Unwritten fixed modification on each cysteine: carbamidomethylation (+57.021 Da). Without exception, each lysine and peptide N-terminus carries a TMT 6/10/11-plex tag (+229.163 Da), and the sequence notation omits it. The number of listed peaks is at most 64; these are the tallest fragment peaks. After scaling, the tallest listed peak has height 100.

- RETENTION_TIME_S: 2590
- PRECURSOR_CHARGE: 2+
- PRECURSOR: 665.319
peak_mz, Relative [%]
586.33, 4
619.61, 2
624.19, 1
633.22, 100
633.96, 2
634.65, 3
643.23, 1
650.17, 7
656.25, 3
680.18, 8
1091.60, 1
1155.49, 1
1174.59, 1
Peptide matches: {"AM[Oxidation]SDQTFER": "60%", "something unlisted": "40%"}
Fragment annotation: b4-NH3 (633.22) | b4 (650.17) | precursor-H2O(2+) (656.25) | y5 (680.18) | b8 (1155.49)

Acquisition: Organism of origin: Paratrimastix pyriformis. Protein cleavage by trypsin. The spectra come from Orbitrap Fusion, and fragmentation was by CID. Fragments were measured at unit resolution, so match them within 0.5 m/z.